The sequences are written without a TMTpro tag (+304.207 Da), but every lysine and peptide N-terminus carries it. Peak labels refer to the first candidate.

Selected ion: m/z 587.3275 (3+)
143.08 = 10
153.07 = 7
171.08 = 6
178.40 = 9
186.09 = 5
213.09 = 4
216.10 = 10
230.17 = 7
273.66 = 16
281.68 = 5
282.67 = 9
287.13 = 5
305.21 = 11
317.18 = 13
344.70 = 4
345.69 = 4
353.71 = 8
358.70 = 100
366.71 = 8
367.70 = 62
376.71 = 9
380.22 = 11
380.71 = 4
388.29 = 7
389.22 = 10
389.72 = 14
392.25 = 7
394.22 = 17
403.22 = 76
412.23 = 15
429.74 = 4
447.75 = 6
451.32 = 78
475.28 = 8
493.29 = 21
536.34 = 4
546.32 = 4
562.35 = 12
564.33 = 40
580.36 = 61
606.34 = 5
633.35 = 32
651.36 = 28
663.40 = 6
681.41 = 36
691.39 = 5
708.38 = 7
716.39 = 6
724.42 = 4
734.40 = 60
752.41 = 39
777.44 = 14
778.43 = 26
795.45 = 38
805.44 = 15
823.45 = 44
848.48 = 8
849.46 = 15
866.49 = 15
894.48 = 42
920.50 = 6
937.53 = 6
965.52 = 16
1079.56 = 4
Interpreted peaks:
- 451.32: y1
- 580.36: y2
- 681.41: y3
- 795.45: y4
- 866.49: y5
- 937.53: y6
- 392.25: b1
- 493.29: b2
- 564.33: b3
- 651.36: b4
- 752.41: b5
- 823.45: b6
- 894.48: b7
- 965.52: b8
- 1079.56: b9
- 562.35: y2-18
- 281.68: y2-18^2
- 663.40: y3-18
- 777.44: y4-18
- 778.43: y4-17
- 389.22: y4-18^2
- 389.72: y4-17^2
- 848.48: y5-18
- 849.46: y5-17
- 920.50: y6-17
- 475.28: b2-18
- 546.32: b3-18
- 633.35: b4-18
- 734.40: b5-18
- 805.44: b6-18
- 536.34: a3
- 724.42: a5
- 143.08: internal AA
- 186.09: internal AN
- 216.10: internal NT
- 287.13: internal ANT
- 305.21: whole tag
Peptide matches:
#1 STASTAAANTEK	99%
PTMs: only the fixed ones; Precursor mass error: -0.1 ppm; Intensity explained: 64%; Bonds covered: 11 of 11; Neutral mass: 1758.961 Da; Stretches of unproven order: none

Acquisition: Taxon: Saccharomyces cerevisiae. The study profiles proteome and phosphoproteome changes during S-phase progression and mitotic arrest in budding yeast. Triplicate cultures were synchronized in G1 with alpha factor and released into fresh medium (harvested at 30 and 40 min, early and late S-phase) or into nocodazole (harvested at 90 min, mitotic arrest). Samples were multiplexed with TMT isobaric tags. Experimental condition: strain: W303; material: cells; genotype: wild type; medium: YEPD (yeast extract, peptone, glucose); method: TMT isobaric labelling. Digestion: trypsin. Which fragmentation method? HCD.